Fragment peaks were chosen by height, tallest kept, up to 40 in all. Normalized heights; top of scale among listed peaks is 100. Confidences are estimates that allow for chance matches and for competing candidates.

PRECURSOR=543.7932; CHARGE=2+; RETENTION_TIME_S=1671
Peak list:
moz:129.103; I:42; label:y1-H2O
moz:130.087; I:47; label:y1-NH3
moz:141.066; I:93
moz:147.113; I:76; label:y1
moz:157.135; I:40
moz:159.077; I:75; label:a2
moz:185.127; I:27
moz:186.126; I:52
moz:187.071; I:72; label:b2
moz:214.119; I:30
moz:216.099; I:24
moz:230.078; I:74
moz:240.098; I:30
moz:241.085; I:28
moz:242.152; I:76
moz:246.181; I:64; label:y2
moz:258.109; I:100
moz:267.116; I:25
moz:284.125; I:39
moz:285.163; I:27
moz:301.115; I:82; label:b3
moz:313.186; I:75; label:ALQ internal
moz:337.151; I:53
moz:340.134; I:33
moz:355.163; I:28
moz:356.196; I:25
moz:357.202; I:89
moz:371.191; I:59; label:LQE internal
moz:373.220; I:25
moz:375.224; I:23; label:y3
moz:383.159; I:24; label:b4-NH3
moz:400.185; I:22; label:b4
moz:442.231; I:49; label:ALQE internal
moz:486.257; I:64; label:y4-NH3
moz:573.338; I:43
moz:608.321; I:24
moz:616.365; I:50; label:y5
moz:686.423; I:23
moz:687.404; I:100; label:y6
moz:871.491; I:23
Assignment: ADNVALQEVK, very high
Elemental formula: C46H79N13O17; Precursor mass error: +0.1 ppm; Matched intensity: 47%; Precursor neutral mass: 1085.572 Da

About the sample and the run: Sample species: Corynebacterium glutamicum ATCC 13032. Cleavage enzyme: trypsin. Measured on TripleTOF 6600.